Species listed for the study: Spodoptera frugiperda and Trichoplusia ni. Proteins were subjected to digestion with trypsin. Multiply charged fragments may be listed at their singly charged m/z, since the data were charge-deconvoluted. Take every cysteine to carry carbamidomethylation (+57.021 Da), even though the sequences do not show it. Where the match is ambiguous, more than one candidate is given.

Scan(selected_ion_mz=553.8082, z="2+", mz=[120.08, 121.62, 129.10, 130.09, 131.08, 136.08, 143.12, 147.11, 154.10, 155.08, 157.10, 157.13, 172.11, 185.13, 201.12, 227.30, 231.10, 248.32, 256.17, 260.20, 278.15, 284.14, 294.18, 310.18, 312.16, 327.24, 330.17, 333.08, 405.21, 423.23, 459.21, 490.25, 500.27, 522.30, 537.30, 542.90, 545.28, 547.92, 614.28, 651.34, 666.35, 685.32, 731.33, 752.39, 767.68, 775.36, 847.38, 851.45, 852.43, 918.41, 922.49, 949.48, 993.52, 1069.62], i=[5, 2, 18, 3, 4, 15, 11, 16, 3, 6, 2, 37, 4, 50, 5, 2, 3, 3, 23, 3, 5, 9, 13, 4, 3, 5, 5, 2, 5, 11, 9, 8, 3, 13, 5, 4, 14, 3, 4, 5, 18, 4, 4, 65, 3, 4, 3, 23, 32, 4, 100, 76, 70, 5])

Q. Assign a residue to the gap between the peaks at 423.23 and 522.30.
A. The spacing comes out at 99.07. That corresponds to valine (V), residue mass 99.07.

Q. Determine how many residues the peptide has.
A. It has 10 residues.

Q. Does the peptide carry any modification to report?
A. No, there is none to report.

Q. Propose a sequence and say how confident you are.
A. IAAVTEVEFK [99%]

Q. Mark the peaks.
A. 120.08: immonium F | 129.10: y1-H2O | 130.09: y1-NH3 | 147.11: y1 | 157.13: a2 | 185.13: b2 | 201.12: internal VT | 231.10: internal TE | 256.17: b3 | 294.18: y2 | 330.17: internal VTE | 405.21: y3-H2O | 423.23: y3 | 459.21: internal TEVE | 522.30: y4 | 651.34: y5 | 752.39: y6 | 851.45: y7 | 922.49: y8 | 993.52: y9

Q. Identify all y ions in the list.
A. y1, y2, y3, y4, y5, y6, y7, y8 and y9.